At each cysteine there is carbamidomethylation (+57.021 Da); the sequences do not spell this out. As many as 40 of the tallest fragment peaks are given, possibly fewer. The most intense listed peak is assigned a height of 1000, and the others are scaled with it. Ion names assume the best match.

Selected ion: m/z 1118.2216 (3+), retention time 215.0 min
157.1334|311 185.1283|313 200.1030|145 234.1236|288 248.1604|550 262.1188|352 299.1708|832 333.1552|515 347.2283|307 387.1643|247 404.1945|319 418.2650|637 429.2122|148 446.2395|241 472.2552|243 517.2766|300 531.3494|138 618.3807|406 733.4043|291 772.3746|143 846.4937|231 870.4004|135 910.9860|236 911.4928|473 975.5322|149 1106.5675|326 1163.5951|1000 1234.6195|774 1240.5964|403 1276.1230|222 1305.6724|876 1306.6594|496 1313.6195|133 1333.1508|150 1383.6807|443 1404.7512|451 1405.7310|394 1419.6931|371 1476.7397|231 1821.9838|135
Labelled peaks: none made
Putative peptide: unidentified

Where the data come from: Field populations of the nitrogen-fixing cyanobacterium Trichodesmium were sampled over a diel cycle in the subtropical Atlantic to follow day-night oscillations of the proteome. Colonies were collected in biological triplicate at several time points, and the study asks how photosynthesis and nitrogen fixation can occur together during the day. Protease for the digest: trypsin. Note that the instrument was Q Exactive HF.